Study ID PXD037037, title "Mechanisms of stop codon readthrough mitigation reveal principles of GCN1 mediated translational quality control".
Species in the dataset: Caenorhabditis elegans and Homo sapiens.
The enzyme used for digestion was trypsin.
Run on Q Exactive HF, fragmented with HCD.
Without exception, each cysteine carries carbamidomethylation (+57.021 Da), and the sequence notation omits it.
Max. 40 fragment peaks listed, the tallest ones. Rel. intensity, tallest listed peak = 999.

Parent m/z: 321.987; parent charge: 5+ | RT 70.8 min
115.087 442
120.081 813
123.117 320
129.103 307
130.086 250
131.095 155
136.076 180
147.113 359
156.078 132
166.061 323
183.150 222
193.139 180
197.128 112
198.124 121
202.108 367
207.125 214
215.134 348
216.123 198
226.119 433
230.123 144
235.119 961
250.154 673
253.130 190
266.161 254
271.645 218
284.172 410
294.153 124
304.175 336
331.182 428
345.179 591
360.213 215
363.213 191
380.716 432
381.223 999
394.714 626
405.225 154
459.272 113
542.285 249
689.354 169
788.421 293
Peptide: VPLGHHFVPQIPHK
How sure: 0.90
Mods: none
Theoretical neutral mass: 1604.8940 Da
Bond coverage: 6 of 13
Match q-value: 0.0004
Protein match: ZM domain-containing protein (hpo-34, K8FDY0)
Organism: Caenorhabditis elegans
Order not fixed by the main ion series: V1-P2, L3-F7, P9-I11
What each peak is: [(381.22, "y3"), (120.08, "imm(F)"), (394.71, "b7++"), (284.17, "y2"), (147.11, "y1"), (129.10, "y1-H2O"), (788.42, "b7"), (266.16, "y2-H2O"), (130.09, "y1-NH3"), (542.29, "internal PLGHH"), (360.21, "y6++"), (363.21, "y3-H2O"), (689.35, "internal PLGHHF"), (405.23, "internal PLGH"), (197.13, "b2")]